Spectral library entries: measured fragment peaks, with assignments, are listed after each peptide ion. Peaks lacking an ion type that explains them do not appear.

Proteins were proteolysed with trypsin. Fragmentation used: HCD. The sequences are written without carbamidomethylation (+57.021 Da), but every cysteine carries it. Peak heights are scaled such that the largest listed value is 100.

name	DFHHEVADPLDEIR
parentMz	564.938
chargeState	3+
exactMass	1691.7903
#mass/charge|relative abundance|annotation
175.12|29.2|y1
201.12|20.0|EV-CO internal
229.12|18.7|EV internal
235.11|18.9|a2
288.20|32.2|y2
333.64|22.1|b5 2+
371.71|30.7|y6 2+
400.16|18.3|b3
417.25|29.7|y3
476.20|30.3|b8 2+
532.27|75.9|y4
537.22|15.8|b4
645.36|40.0|y5
666.26|46.7|b5
742.41|100.0|y6
765.34|34.6|b6
951.39|32.3|b8
Probability correct: 99%

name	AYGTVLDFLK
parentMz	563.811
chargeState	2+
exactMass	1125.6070
#mass/charge|relative abundance|annotation
147.11|11.8|y1
159.08|3.4|GT internal
173.13|1.9|TV-CO internal
201.12|4.8|TV internal
207.11|100.0|a2
221.09|3.4|YG internal
229.12|3.3|LD internal
235.11|24.4|b2
240.13|10.6|GTV-H2O internal
258.14|5.3|GTV internal
260.20|10.3|y2
263.10|3.4|DF internal
292.13|5.4|b3
328.19|6.4|VLD internal
375.17|3.3|b4-H2O
376.19|12.2|LDF internal
407.27|20.6|y3
437.76|4.3|y8-H2O 2+
438.26|4.5|y8-H2O 2+ M+1
522.29|15.4|y4
635.38|26.0|y5
734.45|20.0|y6
835.48|10.2|y7
874.50|14.7|y8-H2O
892.51|57.8|y8
1055.58|1.8|y9
Probability correct: 99%